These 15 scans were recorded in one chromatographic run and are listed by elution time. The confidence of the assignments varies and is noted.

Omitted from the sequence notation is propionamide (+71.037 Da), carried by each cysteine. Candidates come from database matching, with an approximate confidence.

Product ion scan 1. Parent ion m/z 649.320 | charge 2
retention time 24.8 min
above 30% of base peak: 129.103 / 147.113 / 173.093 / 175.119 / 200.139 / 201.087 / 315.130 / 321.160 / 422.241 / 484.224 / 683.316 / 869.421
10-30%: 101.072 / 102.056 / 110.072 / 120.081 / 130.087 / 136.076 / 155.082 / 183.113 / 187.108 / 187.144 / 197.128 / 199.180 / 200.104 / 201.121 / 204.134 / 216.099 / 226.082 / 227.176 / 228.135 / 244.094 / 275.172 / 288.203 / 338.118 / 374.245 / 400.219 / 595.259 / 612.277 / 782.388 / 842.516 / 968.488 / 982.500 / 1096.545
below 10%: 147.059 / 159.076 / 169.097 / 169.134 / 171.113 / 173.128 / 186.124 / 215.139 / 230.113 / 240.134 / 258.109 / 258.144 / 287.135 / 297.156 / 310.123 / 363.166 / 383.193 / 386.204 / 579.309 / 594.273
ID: AENISVAQYCK at M+1 [99%]
Assigned peaks: 101.07 is Q immonium, 102.06 is E immonium, 129.10 is y1-18, 130.09 is y1-17, 136.08 is Y immonium, 147.11 is y1, 169.10 is internal SV-18, 171.11 is internal VA, 173.09 is a2, 187.11 is internal SV, 200.10 is internal AQ, 200.14 is internal NI-28, 201.09 is b2, 216.10 is internal EN-28, 226.08 is internal EN-18, 228.14 is internal NI, 240.13 is internal SVA-18, 244.09 is internal EN, 258.14 is internal SVA, 287.14 is a3, 310.12 is internal YC-28, 315.13 is b3, 321.16 is y2, 338.12 is internal YC, 363.17 is internal AQY, 386.20 is internal SVAQ, 484.22 is y3, 594.27 is y4-18, 595.26 is y4-17, 612.28 is y4, 683.32 is y5, 782.39 is y6, 869.42 is y7, 982.50 is y8, 1096.55 is y9

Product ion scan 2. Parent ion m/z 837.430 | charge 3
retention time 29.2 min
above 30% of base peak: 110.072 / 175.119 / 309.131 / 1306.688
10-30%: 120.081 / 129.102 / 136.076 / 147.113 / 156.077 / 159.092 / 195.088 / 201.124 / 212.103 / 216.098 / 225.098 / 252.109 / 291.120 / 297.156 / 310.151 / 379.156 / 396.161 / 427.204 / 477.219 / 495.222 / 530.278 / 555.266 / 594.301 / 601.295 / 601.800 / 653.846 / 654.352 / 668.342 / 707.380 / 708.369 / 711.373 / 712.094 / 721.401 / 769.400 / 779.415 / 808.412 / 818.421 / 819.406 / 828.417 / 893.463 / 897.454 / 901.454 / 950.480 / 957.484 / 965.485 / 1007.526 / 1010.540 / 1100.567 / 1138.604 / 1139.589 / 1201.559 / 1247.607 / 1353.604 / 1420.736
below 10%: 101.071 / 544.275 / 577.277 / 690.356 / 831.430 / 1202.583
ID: NGHSVVLWGHN[+0.9840]PAQIQTLQHDR at M+2 [80%]; alternatively NGHSVVLWGHNPAQIQTLQHDR at M+3 [5%]
A deamidated peptide is hard to tell from a heavier isotope of the unmodified one.
Assigned peaks (best match): 101.07 is Q immonium, 110.07 is H immonium, 159.09 is W immonium, 175.12 is y1, 195.09 is internal GH, 225.10 is internal HS, 291.12 is b3-18, 297.16 is internal PAQ, 309.13 is b3, 396.16 is b4, 427.20 is y3, 477.22 is b5-18, 495.22 is b5, 544.28 is b10^2, 555.27 is y4, 577.28 is b6-17, 594.30 is b6, 601.80 is b11^2, 653.85 is y11^2, 654.35 is y11^2 M+1, 668.34 is y5, 690.36 is b7-17, 707.38 is b7, 711.37 is y12^2, 769.40 is y6, 808.41 is y14^2, 893.46 is b8, 897.45 is y7, 901.45 is y15^2, 950.48 is b9, 1007.53 is y17^2, 1010.54 is y8, 1100.57 is y19^2, 1138.60 is y9, 1202.58 is b11, 1306.69 is y11

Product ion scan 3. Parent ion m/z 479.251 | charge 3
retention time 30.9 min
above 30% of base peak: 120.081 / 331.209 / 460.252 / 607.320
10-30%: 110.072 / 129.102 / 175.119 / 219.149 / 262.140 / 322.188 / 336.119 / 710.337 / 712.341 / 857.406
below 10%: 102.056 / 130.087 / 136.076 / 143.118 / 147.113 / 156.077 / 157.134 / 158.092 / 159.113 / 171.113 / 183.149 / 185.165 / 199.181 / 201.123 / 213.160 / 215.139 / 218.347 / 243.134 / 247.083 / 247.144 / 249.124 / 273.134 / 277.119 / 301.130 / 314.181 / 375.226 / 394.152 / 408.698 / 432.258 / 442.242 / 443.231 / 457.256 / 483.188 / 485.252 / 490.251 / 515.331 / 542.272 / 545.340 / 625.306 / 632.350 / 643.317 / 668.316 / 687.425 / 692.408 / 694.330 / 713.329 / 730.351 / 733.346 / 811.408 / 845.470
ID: ALHYGTSVFEGVR [99%]
Assigned peaks: 102.06 is E immonium, 110.07 is H immonium, 120.08 is F immonium, 136.08 is Y immonium, 157.13 is a2, 158.09 is y1-17, 175.12 is y1, 219.15 is internal VF-28, 247.14 is internal VF, 249.12 is internal FE-28, 273.13 is internal HY-28, 277.12 is internal FE, 301.13 is internal HY, 314.18 is y3-17, 322.19 is b3, 331.21 is y3, 442.24 is y4-18, 457.26 is a4, 460.25 is y4, 485.25 is b4, 542.27 is b5, 607.32 is y5, 625.31 is b6-18, 643.32 is b6, 712.34 is b7-18, 730.35 is b7, 811.41 is b8-18

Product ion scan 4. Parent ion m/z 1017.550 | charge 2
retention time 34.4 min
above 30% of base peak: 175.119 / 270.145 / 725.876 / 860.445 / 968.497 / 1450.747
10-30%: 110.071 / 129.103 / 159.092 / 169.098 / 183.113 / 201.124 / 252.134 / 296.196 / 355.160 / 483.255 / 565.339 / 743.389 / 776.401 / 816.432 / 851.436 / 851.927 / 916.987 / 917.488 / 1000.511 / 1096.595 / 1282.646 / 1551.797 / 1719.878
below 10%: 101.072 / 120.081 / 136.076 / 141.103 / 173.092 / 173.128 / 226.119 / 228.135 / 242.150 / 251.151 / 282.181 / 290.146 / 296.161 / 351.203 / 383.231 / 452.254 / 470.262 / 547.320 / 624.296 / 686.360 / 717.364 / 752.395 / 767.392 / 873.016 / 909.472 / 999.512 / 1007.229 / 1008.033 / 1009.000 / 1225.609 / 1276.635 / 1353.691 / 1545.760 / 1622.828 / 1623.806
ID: VTLPATPAGEKPQGPLWDR at M+1 [99%]
Assigned peaks: 101.07 is Q immonium, 141.10 is internal PA-28, 159.09 is W immonium, 169.10 is internal PA, 173.09 is internal AT, 173.13 is a2, 175.12 is y1, 183.11 is b2-18, 201.12 is b2, 226.12 is internal PQ, 252.13 is internal PAT-18, 270.15 is internal PAT, 282.18 is internal LPA, 290.15 is y2, 296.20 is b3-18, 355.16 is internal PAGE, 383.23 is internal TLPA, 483.26 is internal EKPQ, 565.34 is b6-18, 686.36 is y5, 717.36 is y13-17^2, 725.88 is y13^2, 743.39 is y6, 767.39 is y14-18^2, 776.40 is y14^2, 851.44 is y16-18^2, 851.93 is y16-17^2, 860.45 is y16^2, 916.99 is y17^2, 917.49 is y17^2 M+1, 968.50 is y8, 1008.03 is prec-18^2, 1096.60 is y9, 1282.65 is y11, 1353.69 is y12, 1450.75 is y13, 1551.80 is y14, 1622.83 is y15, 1719.88 is y16

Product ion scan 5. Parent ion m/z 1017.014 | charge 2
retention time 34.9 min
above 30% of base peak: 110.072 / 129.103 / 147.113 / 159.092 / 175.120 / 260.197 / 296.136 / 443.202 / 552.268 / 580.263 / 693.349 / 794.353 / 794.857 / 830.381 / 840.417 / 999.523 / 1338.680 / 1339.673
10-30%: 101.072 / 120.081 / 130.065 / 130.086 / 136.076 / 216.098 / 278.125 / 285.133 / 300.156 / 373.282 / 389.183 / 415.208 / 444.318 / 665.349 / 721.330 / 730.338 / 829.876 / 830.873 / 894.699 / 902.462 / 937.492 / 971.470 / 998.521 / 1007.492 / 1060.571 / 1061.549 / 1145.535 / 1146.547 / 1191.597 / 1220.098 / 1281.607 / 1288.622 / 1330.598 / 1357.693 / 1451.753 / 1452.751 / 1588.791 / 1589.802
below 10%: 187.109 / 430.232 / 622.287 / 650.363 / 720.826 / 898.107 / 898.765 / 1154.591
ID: SAHFHIFMGNTSQEALLK at M+2 [99%]
Assigned peaks: 101.07 is Q immonium, 110.07 is H immonium, 120.08 is F immonium, 129.10 is y1-18, 130.09 is y1-17, 147.11 is y1, 216.10 is internal NT, 260.20 is y2, 278.13 is b3-18, 285.13 is internal HF, 296.14 is b3, 373.28 is y3, 415.21 is a4, 443.20 is b4, 444.32 is y4, 552.27 is a5, 580.26 is b5, 622.29 is b11^2, 665.35 is a6, 693.35 is b6, 720.83 is b13-18^2, 721.33 is b13-18^2 M+1, 794.35 is b14^2, 794.86 is b14^2 M+1, 829.88 is b15^2, 830.38 is b15^2 M+1, 840.42 is b7, 1007.49 is prec-17^2, 1060.57 is y10, 1191.60 is y11, 1330.60 is b12, 1338.68 is y12, 1339.67 is y12 M+1, 1451.75 is y13, 1452.75 is y13 M+1

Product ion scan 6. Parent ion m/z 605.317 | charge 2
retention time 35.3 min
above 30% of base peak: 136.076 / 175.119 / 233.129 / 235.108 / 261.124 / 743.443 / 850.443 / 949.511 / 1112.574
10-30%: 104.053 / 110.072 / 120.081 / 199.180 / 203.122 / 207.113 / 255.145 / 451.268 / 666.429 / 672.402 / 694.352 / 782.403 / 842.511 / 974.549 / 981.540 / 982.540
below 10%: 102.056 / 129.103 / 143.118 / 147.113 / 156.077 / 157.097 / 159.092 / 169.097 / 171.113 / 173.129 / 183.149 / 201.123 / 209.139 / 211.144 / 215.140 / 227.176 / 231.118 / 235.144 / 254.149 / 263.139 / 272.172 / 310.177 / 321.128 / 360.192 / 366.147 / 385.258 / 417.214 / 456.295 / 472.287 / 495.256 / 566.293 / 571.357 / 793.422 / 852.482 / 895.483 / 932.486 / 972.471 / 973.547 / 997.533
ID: PYVGVQDYLR [99%]
Assigned peaks: 129.10 is internal VG-28, 136.08 is Y immonium, 157.10 is internal VG, 175.12 is y1, 233.13 is a2, 235.14 is internal YV-28, 261.12 is b2, 263.14 is internal YV, 360.19 is b3, 417.21 is b4, 451.27 is y3, 566.29 is y4, 694.35 is y5, 793.42 is y6, 850.44 is y7, 932.49 is y8-17, 949.51 is y8, 1112.57 is y9

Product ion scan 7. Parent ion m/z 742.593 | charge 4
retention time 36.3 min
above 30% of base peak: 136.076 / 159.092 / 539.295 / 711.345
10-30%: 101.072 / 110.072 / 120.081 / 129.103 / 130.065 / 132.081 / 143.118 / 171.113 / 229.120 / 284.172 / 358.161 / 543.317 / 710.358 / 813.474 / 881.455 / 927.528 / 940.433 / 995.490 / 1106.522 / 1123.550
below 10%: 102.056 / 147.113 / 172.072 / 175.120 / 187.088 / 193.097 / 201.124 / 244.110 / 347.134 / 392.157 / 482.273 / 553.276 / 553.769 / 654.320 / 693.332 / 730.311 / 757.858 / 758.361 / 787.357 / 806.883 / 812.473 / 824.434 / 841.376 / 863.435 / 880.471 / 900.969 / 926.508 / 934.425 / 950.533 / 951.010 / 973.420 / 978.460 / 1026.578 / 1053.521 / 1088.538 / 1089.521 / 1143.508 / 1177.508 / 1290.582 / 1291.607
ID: LGWSQYHDVGFYGNGYQNGIGN[+0.9840]GPTHK [98%]
Assigned peaks: 101.07 is Q immonium, 110.07 is H immonium, 120.08 is F immonium, 129.10 is y1-18, 136.08 is Y immonium, 143.12 is a2, 147.11 is y1, 159.09 is W immonium, 171.11 is b2, 172.07 is internal GN, 244.11 is internal GW, 284.17 is y2, 392.16 is internal YGNG, 482.27 is y4, 539.30 is y5, 553.28 is y11-18^2, 553.77 is y11-17^2, 654.32 is y6, 693.33 is y7-18, 711.35 is y7, 757.86 is y15^2, 758.36 is y15^2 M+1, 824.43 is y8, 841.38 is b15^2, 863.44 is y9-18, 881.46 is y9, 978.46 is y10-17, 995.49 is y10, 1106.52 is y11-17, 1123.55 is y11, 1143.51 is b10, 1290.58 is b11

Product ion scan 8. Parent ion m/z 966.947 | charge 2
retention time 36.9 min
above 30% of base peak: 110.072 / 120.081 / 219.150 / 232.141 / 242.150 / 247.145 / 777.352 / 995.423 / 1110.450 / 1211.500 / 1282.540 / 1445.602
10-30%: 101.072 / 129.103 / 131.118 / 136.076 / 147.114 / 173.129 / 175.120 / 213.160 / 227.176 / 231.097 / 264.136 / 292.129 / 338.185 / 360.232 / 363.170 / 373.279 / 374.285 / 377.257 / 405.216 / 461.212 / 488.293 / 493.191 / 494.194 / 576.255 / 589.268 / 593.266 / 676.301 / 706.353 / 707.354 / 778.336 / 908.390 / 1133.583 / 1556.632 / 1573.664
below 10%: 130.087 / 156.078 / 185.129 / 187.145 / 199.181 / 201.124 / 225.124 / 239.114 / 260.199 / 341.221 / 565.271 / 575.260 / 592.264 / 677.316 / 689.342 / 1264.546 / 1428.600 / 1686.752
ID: FVLQYATDSMTSQNN[+0.9840]GR [98%]
Assigned peaks: 101.07 is Q immonium, 120.08 is F immonium, 136.08 is Y immonium, 175.12 is y1, 213.16 is internal VL, 219.15 is a2, 232.14 is y2, 242.15 is internal LQ, 247.15 is b2, 264.14 is internal QY-28, 292.13 is internal QY, 341.22 is internal VLQ, 360.23 is b3, 363.17 is internal QYA, 405.22 is internal LQY, 461.21 is y4, 488.29 is b4, 589.27 is y5, 676.30 is y6, 777.35 is y7, 778.34 is y14-18^2, 908.39 is y8, 995.42 is y9, 1110.45 is y10, 1211.50 is y11, 1282.54 is y12, 1445.60 is y13, 1556.63 is y14-17, 1573.66 is y14, 1686.75 is y15

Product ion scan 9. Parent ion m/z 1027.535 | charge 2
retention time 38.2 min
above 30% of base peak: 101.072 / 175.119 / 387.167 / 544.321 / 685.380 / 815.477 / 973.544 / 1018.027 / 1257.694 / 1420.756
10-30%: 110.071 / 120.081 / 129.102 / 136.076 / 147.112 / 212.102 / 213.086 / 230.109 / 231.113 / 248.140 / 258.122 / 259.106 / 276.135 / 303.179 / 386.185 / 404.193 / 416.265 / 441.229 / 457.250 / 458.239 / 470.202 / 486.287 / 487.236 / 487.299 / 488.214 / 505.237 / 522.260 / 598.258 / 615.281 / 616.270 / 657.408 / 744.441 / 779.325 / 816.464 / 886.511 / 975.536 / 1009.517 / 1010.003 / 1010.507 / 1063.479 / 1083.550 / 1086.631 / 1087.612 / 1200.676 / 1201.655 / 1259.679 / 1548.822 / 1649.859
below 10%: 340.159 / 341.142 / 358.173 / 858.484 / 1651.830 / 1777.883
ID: QFQTQYGNISAASIGAIQR at M+1 [99%]
Assigned peaks: 101.07 is a1, 120.08 is F immonium, 136.08 is Y immonium, 175.12 is y1, 248.14 is a2, 258.12 is b2-18, 259.11 is b2-17, 276.14 is b2, 303.18 is y2, 340.16 is internal QTQ-18, 358.17 is internal QTQ, 386.19 is b3-18, 387.17 is b3-17, 404.19 is b3, 416.27 is y3, 487.24 is b4-18, 487.30 is y4, 488.21 is b4-17, 505.24 is b4, 544.32 is y5, 615.28 is b5-18, 616.27 is b5-17, 657.41 is y6, 744.44 is y7, 815.48 is y8, 886.51 is y9, 973.54 is y10, 1018.03 is prec-18^2, 1063.48 is b9-17, 1086.63 is y11, 1200.68 is y12, 1257.69 is y13, 1420.76 is y14, 1548.82 is y15, 1649.86 is y16

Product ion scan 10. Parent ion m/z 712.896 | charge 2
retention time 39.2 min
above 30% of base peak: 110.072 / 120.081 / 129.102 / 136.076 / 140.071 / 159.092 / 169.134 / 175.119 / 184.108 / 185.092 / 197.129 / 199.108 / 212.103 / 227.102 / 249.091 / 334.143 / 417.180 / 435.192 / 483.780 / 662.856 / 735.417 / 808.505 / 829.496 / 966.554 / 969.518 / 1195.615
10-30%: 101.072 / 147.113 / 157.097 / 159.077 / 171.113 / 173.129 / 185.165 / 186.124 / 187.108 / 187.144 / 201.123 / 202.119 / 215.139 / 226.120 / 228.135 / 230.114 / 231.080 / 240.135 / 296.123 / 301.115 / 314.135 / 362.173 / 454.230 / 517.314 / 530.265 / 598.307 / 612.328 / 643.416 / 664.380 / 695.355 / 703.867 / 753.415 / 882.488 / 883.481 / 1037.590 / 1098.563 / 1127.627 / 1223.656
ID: VTGEAHWEILLR at M+1 [90%]
Assigned peaks: 110.07 is H immonium, 159.09 is W immonium, 173.13 is a2, 175.12 is y1, 201.12 is b2, 240.14 is b3-18, 483.78 is y7^2, 612.33 is y10^2, 643.42 is y5, 662.86 is y11^2, 829.50 is y6, 966.55 is y7, 1037.59 is y8, 1223.66 is y10

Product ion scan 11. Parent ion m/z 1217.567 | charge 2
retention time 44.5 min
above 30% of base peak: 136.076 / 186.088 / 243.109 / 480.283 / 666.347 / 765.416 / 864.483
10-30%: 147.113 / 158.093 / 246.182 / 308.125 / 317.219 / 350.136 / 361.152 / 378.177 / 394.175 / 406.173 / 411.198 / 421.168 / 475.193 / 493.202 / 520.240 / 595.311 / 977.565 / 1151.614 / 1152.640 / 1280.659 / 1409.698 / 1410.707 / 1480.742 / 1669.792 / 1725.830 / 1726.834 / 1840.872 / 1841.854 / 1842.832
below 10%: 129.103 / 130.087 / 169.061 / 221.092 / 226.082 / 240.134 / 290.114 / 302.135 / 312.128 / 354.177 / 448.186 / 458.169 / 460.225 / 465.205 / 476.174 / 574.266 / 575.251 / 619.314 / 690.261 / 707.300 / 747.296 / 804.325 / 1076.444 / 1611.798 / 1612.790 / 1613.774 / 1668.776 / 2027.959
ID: NAGYSVDGGMAEECIVVADYAVK at M+2 [99%]
Assigned peaks: 129.10 is y1-18, 130.09 is y1-17, 136.08 is Y immonium, 147.11 is y1, 158.09 is a2, 169.06 is b2-17, 186.09 is b2, 221.09 is internal GY, 226.08 is b3-17, 243.11 is b3, 246.18 is y2, 290.11 is internal GYS-18, 302.14 is internal SVD, 308.13 is internal GYS, 317.22 is y3, 350.14 is internal ADY, 378.18 is a4, 406.17 is b4, 475.19 is b5-18, 476.17 is b5-17, 480.28 is y4, 493.20 is b5, 574.27 is b6-18, 575.25 is b6-17, 595.31 is y5, 666.35 is y6, 707.30 is b7, 747.30 is b8-17, 765.42 is y7, 804.33 is b9-17, 864.48 is y8, 977.57 is y9, 1151.61 is y10, 1280.66 is y11, 1409.70 is y12, 1410.71 is y12 M+1, 1480.74 is y13, 1725.83 is y16, 1726.83 is y16 M+1

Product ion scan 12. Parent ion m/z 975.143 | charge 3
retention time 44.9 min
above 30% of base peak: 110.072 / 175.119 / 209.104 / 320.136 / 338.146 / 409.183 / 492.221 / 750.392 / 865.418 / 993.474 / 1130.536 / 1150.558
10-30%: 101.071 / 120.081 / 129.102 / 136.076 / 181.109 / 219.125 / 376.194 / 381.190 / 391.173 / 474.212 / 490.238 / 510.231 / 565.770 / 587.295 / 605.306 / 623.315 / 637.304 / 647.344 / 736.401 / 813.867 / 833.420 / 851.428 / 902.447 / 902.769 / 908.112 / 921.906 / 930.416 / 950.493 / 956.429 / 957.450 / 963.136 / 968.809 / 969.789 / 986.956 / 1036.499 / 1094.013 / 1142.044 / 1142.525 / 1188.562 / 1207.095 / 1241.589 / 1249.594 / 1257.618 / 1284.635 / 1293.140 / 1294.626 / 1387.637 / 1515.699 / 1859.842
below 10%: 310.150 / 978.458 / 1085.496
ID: EAHATLLDVLSEQQEQHQDLFNSNR at M+1 [99%]
Assigned peaks: 101.07 is Q immonium, 110.07 is H immonium, 120.08 is F immonium, 175.12 is y1, 181.11 is internal AH-28, 209.10 is internal AH, 310.15 is a3, 320.14 is b3-18, 338.15 is b3, 376.19 is y3, 381.19 is a4, 391.17 is b4-18, 409.18 is b4, 490.24 is y4, 492.22 is b5-18, 510.23 is b5, 565.77 is y9^2, 605.31 is b6-18, 623.32 is b6, 637.30 is y5, 736.40 is b7, 750.39 is y6, 813.87 is y13-17^2, 833.42 is b8-18, 851.43 is b8, 865.42 is y7, 908.11 is y23^3, 921.91 is y15-17^2, 930.42 is y15^2, 950.49 is b9, 968.81 is prec-18^3, 978.46 is y16-17^2, 986.96 is y16^2, 993.47 is y8, 1036.50 is y17^2, 1085.50 is y18-17^2, 1094.01 is y18^2, 1130.54 is y9, 1142.04 is y19-17^2, 1150.56 is y19^2, 1207.10 is y20^2, 1257.62 is y21^2, 1284.64 is y22-17^2, 1293.14 is y22^2, 1387.64 is y11, 1515.70 is y12, 1859.84 is y15

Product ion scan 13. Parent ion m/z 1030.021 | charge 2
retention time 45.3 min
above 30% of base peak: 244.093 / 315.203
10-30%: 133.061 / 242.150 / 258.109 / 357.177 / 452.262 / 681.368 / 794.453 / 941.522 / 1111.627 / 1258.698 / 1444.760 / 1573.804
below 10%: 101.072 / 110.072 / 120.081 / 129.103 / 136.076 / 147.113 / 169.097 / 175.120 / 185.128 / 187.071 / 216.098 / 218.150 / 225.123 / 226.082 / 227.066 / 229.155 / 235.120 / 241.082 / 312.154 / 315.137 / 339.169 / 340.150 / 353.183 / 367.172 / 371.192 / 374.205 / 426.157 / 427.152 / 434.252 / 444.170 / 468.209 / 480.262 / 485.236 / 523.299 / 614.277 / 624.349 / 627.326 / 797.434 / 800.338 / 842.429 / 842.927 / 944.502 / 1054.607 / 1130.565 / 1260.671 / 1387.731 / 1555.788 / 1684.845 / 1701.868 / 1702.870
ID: DQLQEGEFGLFLGTAHPAK at M+1 [99%]
Assigned peaks: 101.07 is Q immonium, 110.07 is H immonium, 120.08 is F immonium, 129.10 is y1-18, 147.11 is y1, 169.10 is internal PA, 187.07 is internal EG, 216.10 is a2, 218.15 is y2, 226.08 is b2-18, 227.07 is b2-17, 235.12 is internal HP, 242.15 is internal QL, 244.09 is b2, 258.11 is internal QE, 315.20 is y3, 339.17 is b3-18, 340.15 is b3-17, 353.18 is internal LQE-18, 357.18 is b3, 367.17 is internal GTAH, 371.19 is internal LQE, 434.25 is y4-18, 444.17 is internal QEGE, 452.26 is y4, 468.21 is b4-17, 485.24 is b4, 523.30 is y5, 614.28 is b5, 624.35 is y6, 681.37 is y7, 794.45 is y8, 800.34 is b7, 842.43 is y16-18^2, 842.93 is y16-17^2, 941.52 is y9, 1054.61 is y10, 1111.63 is y11, 1258.70 is y12, 1387.73 is y13, 1444.76 is y14, 1555.79 is y15-18, 1573.80 is y15, 1684.85 is y16-17, 1701.87 is y16, 1702.87 is y16 M+1

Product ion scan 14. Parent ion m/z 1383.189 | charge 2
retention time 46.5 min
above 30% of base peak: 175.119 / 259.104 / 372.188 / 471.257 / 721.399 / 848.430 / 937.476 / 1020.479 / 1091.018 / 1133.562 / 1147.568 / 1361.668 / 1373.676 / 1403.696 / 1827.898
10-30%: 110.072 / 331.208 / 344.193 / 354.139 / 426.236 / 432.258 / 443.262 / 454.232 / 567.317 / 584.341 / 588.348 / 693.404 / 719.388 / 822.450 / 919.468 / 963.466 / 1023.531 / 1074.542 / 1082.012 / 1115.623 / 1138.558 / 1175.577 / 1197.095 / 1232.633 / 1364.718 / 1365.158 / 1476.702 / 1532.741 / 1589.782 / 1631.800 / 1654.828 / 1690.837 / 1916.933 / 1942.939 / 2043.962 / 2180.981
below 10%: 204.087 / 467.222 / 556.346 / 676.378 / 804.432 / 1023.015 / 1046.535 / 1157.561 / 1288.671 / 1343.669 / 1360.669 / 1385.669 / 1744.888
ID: SGNIVLHTDHTLDEVLGDEMGVTGVR at M+1 [99%]
Assigned peaks: 110.07 is H immonium, 175.12 is y1, 259.10 is b3, 331.21 is y3, 344.19 is a4, 354.14 is internal HTD, 372.19 is b4, 432.26 is y4, 443.26 is a5, 454.23 is b5-17, 467.22 is internal LHTD, 471.26 is b5, 556.35 is a6, 567.32 is b6-17, 584.34 is b6, 588.35 is y6, 693.40 is a7, 719.39 is y7, 721.40 is b7, 804.43 is b8-18, 822.45 is b8, 848.43 is y8, 919.47 is b9-18, 937.48 is b9, 963.47 is y9, 1020.48 is y10, 1046.54 is a10, 1074.54 is b10, 1082.01 is y20-18^2, 1091.02 is y20^2, 1133.56 is y11, 1138.56 is y21-18^2, 1147.57 is y21^2, 1157.56 is b11-18, 1175.58 is b11, 1197.10 is y22^2, 1232.63 is y12, 1288.67 is b12, 1343.67 is y13-18, 1361.67 is y13, 1373.68 is prec-18^2, 1385.67 is b13-18, 1403.70 is b13, 1476.70 is y14, 1532.74 is b14, 1589.78 is y15, 1631.80 is b15, 1690.84 is y16, 1744.89 is b16, 1827.90 is y17, 1916.93 is b18, 1942.94 is y18, 2043.96 is y19

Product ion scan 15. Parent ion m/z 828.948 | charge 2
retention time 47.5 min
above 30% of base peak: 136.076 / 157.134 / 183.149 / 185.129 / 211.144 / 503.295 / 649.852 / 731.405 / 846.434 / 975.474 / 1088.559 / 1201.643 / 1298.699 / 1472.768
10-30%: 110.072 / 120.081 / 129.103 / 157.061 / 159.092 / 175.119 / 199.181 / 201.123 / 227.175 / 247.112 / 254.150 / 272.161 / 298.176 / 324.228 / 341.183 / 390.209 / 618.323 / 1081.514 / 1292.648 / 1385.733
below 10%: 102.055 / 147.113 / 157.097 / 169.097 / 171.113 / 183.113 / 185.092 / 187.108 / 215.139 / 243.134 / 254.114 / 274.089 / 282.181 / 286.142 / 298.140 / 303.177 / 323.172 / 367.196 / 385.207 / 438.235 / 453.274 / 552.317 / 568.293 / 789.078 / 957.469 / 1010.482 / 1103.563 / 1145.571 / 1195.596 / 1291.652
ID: AISSPLLEDIDLSGAR [99%]
Assigned peaks: 102.06 is E immonium, 157.10 is internal SP-28, 157.13 is a2, 175.12 is y1, 183.11 is internal IS-18, 183.15 is internal PL-28, 185.09 is internal SP, 185.13 is b2, 199.18 is internal LL-28, 201.12 is internal IS, 211.14 is internal PL, 215.14 is internal LE-28, 227.18 is internal LL, 243.13 is internal LE, 254.15 is b3-18, 272.16 is b3, 298.18 is internal SPL, 303.18 is y3, 324.23 is internal PLL, 341.18 is b4-18, 385.21 is internal ISSP, 390.21 is y4, 438.24 is b5-18, 453.27 is internal PLLE, 503.30 is y5, 618.32 is y6, 649.85 is y12^2, 731.41 is y7, 846.43 is y8, 957.47 is y9-18, 975.47 is y9, 1088.56 is y10, 1201.64 is y11, 1298.70 is y12, 1385.73 is y13, 1472.77 is y14

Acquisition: Proteins were cut into peptides with trypsin. Spectra were acquired on Q Exactive.